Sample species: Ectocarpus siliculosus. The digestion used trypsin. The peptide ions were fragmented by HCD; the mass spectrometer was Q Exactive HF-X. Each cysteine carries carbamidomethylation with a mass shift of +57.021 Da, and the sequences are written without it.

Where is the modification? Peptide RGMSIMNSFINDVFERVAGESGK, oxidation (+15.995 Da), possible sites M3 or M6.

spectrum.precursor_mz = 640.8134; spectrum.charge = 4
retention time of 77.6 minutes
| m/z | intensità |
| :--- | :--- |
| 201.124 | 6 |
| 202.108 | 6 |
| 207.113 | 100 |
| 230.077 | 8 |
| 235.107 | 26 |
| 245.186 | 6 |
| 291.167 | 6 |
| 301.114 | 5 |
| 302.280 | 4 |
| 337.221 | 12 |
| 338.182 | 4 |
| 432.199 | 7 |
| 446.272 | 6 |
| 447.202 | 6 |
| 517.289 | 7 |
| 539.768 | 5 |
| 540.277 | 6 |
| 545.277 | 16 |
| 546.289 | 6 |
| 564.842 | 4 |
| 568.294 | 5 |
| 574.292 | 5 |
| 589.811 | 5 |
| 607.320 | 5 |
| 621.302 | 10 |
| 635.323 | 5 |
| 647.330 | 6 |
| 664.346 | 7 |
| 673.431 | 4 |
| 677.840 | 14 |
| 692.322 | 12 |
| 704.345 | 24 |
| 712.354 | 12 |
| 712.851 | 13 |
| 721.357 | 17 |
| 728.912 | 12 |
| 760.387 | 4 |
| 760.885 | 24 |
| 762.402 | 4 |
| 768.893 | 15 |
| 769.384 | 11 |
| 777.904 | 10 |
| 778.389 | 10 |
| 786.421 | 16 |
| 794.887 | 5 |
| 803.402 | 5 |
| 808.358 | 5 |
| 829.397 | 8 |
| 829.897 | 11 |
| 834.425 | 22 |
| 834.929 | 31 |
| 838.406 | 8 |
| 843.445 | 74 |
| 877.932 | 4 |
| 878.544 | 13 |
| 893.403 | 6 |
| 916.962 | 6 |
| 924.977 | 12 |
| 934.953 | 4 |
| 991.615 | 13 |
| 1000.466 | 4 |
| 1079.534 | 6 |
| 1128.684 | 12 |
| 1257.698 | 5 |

b4 at 432.199 and b5 at 545.277: consistent with M6, not with M3. The modified site is M6, giving RGMSIM[Oxidation]NSFINDVFERVAGESGK.

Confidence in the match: 98%
Peak annotations: 291.167: y3; 432.199: b4; 447.202: b8^2; 517.289: a5; 540.277: y10^2; 545.277: b5; 589.811: y11^2; 647.330: y7; 692.322: b6; 704.345: y13^2; 760.885: y14^2; 786.421: y8-NH3; 829.397: b8-CH4SO; 834.425: y15^2; 834.929: y15^2 M+1; 877.932: y16^2; 893.403: b8; 934.953: y17^2; 1079.534: y10